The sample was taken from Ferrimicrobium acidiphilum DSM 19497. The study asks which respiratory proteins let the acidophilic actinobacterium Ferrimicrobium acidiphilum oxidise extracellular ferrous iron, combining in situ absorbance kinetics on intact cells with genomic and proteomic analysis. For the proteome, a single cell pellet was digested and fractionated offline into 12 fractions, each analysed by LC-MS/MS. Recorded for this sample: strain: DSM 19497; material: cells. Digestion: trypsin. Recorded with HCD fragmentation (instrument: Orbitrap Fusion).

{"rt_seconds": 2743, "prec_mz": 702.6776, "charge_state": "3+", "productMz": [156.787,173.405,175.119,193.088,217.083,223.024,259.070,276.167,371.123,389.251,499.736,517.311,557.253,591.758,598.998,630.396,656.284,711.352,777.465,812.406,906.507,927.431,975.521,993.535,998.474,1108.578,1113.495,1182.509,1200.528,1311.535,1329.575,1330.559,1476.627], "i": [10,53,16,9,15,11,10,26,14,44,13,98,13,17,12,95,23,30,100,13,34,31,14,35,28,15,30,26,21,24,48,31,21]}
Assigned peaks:
- y1, 175.119
- int(TD), 217.083
- y2, 276.167
- y3, 389.251
- b9²⁺, 499.736
- y4, 517.311
- b10²⁺, 557.253
- b11-H2O²⁺, 591.758
- y5, 630.396
- b12-H2O²⁺, 656.284
- b6, 711.352
- y6, 777.465
- b7, 812.406
- y7, 906.507
- b8, 927.431
- y8-H2O, 975.521
- y8, 993.535
- b9, 998.474
- y9, 1108.578
- b10, 1113.495
- b11-H2O, 1182.509
- b11, 1200.528
- b12-H2O, 1311.535
- b12, 1329.575
- b13, 1476.627
Peptide call: DLTHMLTDADSEFLQITR, 99%
Elemental formula: C90H144N24O32S
Calculated mass: 2105.0099 Da
Cleavages seen: 12 of 17
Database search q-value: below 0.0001
Taxon: Ferrimicrobium acidiphilum
Precursor neutral mass: 2105.011 Da